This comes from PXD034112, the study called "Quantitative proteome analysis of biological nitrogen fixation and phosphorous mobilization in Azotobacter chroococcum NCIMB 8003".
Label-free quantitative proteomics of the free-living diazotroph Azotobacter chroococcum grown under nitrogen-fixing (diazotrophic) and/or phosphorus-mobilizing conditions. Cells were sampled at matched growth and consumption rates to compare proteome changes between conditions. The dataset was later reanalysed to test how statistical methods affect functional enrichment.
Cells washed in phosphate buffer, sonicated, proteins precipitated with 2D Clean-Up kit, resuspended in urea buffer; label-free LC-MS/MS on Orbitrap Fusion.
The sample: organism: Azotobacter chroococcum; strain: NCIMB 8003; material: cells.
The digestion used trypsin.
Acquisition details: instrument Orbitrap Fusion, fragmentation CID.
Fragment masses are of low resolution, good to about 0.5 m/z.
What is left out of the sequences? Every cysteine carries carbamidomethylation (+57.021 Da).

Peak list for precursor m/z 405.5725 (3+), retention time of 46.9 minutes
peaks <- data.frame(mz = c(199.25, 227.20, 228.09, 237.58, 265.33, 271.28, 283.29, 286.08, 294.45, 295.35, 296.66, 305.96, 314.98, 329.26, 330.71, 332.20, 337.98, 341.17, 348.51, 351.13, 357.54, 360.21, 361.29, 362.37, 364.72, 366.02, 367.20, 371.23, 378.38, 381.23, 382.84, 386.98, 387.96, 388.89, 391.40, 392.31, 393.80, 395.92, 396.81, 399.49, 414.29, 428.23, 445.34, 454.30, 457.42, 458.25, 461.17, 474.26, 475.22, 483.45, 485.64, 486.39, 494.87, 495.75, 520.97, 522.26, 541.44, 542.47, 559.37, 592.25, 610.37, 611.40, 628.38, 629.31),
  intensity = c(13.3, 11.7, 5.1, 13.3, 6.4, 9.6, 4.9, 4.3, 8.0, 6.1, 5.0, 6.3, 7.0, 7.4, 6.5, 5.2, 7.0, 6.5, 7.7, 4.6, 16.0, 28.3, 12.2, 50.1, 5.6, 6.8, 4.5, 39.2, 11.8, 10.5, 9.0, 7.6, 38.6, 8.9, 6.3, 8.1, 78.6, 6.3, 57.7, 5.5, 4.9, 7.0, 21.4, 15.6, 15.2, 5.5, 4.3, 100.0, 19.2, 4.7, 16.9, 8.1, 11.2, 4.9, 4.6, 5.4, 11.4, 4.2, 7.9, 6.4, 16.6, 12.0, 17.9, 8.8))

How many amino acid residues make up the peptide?
11 amino acid residues.

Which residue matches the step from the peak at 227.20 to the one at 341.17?
The difference is 113.97, which corresponds to asparagine (N), residue mass 114.04.

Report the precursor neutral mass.
The value is 1213.696 Da, the product of (m/z − 1.00728) and 3.

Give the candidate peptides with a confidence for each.
IINISSINGQR (99%)

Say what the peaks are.
474.26 -> y4; 362.37 -> b7-H2O 2+; 371.23 -> b7 2+; 360.21 -> y3; 475.22 -> y4 isotope; 628.38 -> b6; 610.37 -> b6-H2O; 454.30 -> b4; 199.25 -> a2; 227.20 -> b2; 541.44 -> b5; 494.87 -> y9 2+; 381.23 -> y7 2+; 271.28 -> b5 2+; 629.31 -> b6 isotope; 294.45 -> y5 2+; 341.17 -> b3; 542.47 -> b5 isotope